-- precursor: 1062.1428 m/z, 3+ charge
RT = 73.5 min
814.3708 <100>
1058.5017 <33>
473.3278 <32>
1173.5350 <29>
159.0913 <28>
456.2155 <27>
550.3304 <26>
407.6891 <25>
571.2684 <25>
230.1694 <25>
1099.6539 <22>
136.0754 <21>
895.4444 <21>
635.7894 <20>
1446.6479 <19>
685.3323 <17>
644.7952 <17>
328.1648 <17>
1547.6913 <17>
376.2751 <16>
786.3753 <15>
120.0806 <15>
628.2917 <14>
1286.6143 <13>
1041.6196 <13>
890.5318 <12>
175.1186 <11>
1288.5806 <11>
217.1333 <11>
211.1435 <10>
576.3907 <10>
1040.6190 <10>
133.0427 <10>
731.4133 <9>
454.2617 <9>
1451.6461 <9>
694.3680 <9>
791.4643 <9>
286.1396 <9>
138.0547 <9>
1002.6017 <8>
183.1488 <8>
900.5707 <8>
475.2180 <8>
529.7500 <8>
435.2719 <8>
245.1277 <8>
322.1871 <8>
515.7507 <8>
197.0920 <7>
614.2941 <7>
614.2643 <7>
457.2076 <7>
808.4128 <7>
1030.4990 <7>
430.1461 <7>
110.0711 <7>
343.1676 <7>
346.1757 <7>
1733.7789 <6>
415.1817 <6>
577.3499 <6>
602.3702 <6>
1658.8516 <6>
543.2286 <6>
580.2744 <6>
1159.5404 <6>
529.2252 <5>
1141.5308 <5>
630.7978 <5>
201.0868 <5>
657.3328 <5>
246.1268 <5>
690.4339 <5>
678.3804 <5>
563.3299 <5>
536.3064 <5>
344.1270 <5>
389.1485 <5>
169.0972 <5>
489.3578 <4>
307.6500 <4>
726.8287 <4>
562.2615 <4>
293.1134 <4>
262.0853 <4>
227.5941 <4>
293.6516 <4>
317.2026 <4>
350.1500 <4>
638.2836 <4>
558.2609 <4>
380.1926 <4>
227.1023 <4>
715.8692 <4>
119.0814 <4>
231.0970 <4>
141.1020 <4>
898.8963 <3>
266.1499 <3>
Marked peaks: 175.1186 y1, 322.1871 y2, 435.2719 y3, 563.3299 y4, 694.3680 y5, 808.4128 y6, 895.4444 y7, 1173.5350 y9, 1286.6143 y10, 1446.6479 y11, 1547.6913 y12, 1733.7789 y13, 317.2026 b1, 454.2617 b2, 614.2941 b3, 307.6500 b3++, 685.3323 b4, 343.1676 b4++, 814.3708 b5, 407.6891 b5++, 456.2155 b6++, 1058.5017 b7, 529.7500 b7++, 1159.5404 b8, 580.2744 b8++, 1288.5806 b9, 644.7952 b9++, 1451.6461 b10, 1141.5308 b8-H2O, 571.2684 b8-H2O++, 635.7894 b9-H2O++, 657.3328 a4, 786.3753 a5, 1030.4990 a7, 201.0868 int(AE), 217.1333 int(PF-CO), 227.1023 int(EP), 231.0970 int(TE), 245.1277 int(PF), 262.0853 int(TC(cam)), 293.1134 int(EY), 328.1648 int(PFT-H2O), 346.1757 int(PFT), 350.1500 int(YW), 389.1485 int(C(cam)LD), 475.2180 int(EPFT), 638.2836 int(PFTEY), 110.0711 H immonium, 120.0806 F immonium, 133.0427 C(cam) immonium, 136.0754 Y immonium, 159.0913 W immonium, 230.1694 intact tag
Sequence: (tmt)-SHC(cam)AEPFTEYWTC(cam)LDYSNMQLFR
P(correct): 0.99
Other possibilities: none close
Formula: C139[13C]4H203N34[15N]O42S3 | Precursor error: -0.8 ppm | Matched intensity: 65% | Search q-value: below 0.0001 | Neutral mass: 3183.407 Da | Order not shown by the fragments: D15-Y16

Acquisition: organism=Mus musculus. Sample details: strain: C57BL/6N; sex: male and female mixed in TMT set. The sample was digested using trypsin. Fragmentation: HCD; instrument: Orbitrap Exploris 240.